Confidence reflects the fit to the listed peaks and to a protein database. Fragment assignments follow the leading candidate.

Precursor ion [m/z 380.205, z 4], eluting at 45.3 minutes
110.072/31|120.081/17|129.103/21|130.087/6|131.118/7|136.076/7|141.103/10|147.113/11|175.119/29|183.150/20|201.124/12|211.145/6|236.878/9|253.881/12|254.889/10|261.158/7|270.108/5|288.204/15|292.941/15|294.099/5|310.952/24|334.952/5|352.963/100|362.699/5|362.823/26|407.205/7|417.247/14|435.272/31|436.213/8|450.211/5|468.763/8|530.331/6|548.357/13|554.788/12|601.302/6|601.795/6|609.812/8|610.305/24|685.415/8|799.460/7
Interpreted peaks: 175.119 -> y1 +R, 288.204 -> y2 +I, 435.272 -> y3 +F, 548.357 -> y4 +L, 685.415 -> y5 +H, 799.460 -> y6 +N, 468.763 -> y7 2+ +H, 554.788 -> y9 2+ +GD, 609.812 -> y10-H2O 2+, 610.305 -> y10-NH3 2+, 141.103 -> a2, 110.072 -> imm(H), 120.081 -> imm(F)
Peptide: APLQGDHNHLFIR, firm
Modifications: none
Chemical formula: C68H104N22O18
Monoisotopic mass: 1516.7899 Da
Intensity explained: 37%
Cleavages seen: 8 of 12
Taxon: Homo sapiens
Observed mass: 1516.791 Da
Stretches of unproven order: A1-Q4, G5-D6

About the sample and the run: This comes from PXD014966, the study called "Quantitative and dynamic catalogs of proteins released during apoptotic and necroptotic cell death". The sample analysed here came from Homo sapiens. The sample: time: 3 h; method: label-free. Enzyme: trypsin. Fragment ions were generated by HCD.